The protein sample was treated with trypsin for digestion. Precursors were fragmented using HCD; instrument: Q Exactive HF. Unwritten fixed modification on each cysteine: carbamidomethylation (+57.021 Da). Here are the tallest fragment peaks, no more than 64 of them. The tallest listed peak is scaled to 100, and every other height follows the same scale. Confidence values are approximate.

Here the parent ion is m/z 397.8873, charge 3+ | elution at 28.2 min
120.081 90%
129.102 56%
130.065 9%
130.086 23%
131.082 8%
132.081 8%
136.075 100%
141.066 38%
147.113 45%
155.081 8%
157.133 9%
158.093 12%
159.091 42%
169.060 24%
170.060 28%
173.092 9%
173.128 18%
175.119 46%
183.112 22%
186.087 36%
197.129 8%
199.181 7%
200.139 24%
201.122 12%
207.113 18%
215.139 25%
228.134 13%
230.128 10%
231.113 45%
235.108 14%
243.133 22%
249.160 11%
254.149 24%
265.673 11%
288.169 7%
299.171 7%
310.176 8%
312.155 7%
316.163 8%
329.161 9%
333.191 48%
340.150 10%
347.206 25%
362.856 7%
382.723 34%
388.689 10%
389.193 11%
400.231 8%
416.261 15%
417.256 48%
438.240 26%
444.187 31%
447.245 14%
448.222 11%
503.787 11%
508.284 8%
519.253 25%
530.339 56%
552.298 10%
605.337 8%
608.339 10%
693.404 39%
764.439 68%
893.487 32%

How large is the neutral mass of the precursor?
1190.640 Da, obtained as 3 × (m/z − 1.00728).

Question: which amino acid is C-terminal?
Arginine [R].

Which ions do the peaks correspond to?
136.08 [immonium Y], 158.09 [a2], 169.06 [b2-NH3], 175.12 [y1], 186.09 [b2], 200.14 [internal-NL-CO], 207.11 [internal-AY-CO], 215.14 [internal-LE-CO], 228.13 [internal-NL], 235.11 [internal-AY], 243.13 [internal-LE], 265.67 [y4++], 299.17 [b3], 347.21 [y5++], 382.72 [y6++], 400.23 [y3-NH3], 417.26 [y3], 438.24 [y7-H2O++], 447.25 [y7++], 503.79 [y8++], 530.34 [y4], 552.30 [y9-NH3++], 693.40 [y5], 764.44 [y6], 893.49 [y7]

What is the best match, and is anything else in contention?
ANLEAYINKR (prob. 99%)